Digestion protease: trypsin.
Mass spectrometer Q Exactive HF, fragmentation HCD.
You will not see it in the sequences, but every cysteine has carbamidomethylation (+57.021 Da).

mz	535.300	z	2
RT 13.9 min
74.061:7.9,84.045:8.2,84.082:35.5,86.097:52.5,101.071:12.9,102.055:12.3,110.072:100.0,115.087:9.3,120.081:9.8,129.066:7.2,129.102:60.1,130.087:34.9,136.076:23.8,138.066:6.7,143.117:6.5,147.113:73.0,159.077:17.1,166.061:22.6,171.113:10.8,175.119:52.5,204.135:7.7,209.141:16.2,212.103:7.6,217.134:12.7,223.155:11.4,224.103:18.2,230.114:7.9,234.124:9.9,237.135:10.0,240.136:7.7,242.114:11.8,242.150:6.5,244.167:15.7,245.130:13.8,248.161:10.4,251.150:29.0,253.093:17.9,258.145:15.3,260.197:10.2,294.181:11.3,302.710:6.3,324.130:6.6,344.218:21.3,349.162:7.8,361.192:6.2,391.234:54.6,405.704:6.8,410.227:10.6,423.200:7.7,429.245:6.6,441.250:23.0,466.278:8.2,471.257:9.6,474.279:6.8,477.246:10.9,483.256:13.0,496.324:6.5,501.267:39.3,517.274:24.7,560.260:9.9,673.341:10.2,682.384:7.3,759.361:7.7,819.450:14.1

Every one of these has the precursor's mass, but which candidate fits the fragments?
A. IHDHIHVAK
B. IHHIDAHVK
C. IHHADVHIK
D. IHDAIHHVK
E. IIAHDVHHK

(C)
b and y ions with a match: 4 for A, 5 for B, 9 for C, 4 for D and 1 for E.

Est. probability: 99%
Labelled peaks: imm. K-NH3 84.082, imm. L/I 86.097, imm. H 110.072, y1-H2O 129.102, y1-NH3 130.087, y1 147.113, a2 223.155, b2 251.150, y2 260.197, HAD internal 324.130, b7^2 405.704, y7^2 410.227, HADV internal 423.200, y4 496.324, b6 673.341, y6 682.384, y7 819.450